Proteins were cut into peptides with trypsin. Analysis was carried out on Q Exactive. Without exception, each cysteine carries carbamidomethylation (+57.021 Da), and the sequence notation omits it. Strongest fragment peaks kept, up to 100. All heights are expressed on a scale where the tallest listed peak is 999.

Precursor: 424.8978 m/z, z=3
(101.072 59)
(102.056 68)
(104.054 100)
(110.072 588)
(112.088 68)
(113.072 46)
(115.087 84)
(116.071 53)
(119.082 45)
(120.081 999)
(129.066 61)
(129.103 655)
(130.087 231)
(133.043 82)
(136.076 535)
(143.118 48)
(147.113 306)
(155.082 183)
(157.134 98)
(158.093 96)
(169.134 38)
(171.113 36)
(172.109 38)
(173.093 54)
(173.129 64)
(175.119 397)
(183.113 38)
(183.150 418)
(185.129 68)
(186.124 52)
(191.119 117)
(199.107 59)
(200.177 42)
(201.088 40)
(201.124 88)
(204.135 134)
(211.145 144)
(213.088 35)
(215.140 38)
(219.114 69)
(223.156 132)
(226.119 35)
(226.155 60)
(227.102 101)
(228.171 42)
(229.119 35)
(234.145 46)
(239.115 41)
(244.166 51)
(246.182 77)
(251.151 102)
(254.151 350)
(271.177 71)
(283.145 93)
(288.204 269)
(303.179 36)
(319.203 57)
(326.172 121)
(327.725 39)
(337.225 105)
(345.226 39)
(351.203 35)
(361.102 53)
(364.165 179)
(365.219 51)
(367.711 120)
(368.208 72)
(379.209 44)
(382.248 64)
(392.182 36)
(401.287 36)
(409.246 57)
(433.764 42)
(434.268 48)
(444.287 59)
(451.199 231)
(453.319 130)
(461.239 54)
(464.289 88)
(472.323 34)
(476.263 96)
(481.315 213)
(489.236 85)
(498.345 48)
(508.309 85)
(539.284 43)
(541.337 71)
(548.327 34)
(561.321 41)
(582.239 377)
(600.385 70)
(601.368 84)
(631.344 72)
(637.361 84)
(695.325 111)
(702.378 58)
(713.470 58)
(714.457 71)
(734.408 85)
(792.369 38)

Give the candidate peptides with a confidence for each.
KVPGVPIMSCGK (99%)

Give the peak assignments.
- M immonium, 104.054
- y1-H2O, 129.103
- y1-NH3, 130.087
- C(cam) immonium, 133.043
- y1, 147.113
- b4-NH3++, 183.113
- y2-H2O, 186.124
- a2, 200.177
- y2, 204.135
- b2-NH3, 211.145
- b2, 228.171
- VPG internal, 254.151
- b7-H2O++, 337.225
- PGVP internal, 351.203
- y3, 364.165
- b4-NH3, 365.219
- b4, 382.248
- y4, 451.199
- a5, 453.319
- b5-NH3, 464.289
- b5, 481.315
- y5, 582.239
- y6, 695.325
- y7, 792.369

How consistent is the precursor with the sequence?
Calculated m/z: 424.8983; error: -1.1 ppm.